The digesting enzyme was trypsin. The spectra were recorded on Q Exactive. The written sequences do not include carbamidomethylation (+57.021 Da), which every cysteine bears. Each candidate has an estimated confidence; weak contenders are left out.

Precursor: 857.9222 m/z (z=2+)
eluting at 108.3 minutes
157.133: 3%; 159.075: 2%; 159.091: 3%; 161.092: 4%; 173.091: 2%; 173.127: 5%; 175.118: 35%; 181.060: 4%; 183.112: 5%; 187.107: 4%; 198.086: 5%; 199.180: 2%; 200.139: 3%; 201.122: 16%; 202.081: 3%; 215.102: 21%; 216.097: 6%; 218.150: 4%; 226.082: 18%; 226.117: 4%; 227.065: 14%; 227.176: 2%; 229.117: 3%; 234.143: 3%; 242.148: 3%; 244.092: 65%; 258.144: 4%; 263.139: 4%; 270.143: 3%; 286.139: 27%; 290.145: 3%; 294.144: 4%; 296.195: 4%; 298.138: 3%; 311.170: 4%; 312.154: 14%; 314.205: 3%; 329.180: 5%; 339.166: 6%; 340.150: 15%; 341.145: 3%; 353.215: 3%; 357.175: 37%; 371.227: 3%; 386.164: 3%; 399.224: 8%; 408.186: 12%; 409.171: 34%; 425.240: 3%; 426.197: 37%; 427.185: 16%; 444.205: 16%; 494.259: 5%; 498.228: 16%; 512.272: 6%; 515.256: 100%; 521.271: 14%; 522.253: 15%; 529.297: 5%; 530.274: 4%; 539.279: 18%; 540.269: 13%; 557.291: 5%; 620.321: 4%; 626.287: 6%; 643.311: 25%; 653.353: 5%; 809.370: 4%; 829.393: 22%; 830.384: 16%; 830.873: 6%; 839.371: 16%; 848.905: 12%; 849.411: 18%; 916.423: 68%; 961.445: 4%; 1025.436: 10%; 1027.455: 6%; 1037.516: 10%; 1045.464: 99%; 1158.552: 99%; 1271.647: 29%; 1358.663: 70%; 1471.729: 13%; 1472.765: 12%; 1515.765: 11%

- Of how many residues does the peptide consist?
  Its length is 14 residues.

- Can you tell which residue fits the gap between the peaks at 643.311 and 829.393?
  Between the peaks lies a gap of 186.082, matching tryptophan (W), for which the residue mass is 186.079.

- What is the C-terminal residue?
  Arginine, i.e. R.

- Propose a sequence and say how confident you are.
  QDISIIESWQPQDR [0.99]

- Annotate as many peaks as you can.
  175.118: y1+ | 290.145: y2+ | 515.256: y4+ | 643.311: y5+ | 829.393: y6+ | 916.423: y7+ | 1045.464: y8+ | 1158.552: y9+ | 1358.663: y11+ | 244.092: b2+ | 357.175: b3+ | 444.205: b4+ | 557.291: b5+ | 498.228: y4-NH3+ | 626.287: y5-NH3+ | 1027.455: y8-H2O+ | 226.082: b2-H2O+ | 227.065: b2-NH3+ | 339.166: b3-H2O+ | 340.150: b3-NH3+ | 426.197: b4-H2O+ | 427.185: b4-NH3+ | 539.279: b5-H2O+ | 540.269: b5-NH3+ | 653.353: b6-NH3+ | 216.097: a2+ | 329.180: a3+ | 529.297: a5+ | 849.411: parent-NH3++ | 173.127: int IS-CO | 183.112: int IS-H2O | 199.180: int II-CO | 201.122: int IS | 226.117: int QP | 227.176: int II | 229.117: int DI | 296.195: int ISI-H2O | 314.205: int ISI | 341.145: int PQD | 159.091: immonium W

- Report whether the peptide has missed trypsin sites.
  The peptide contains none.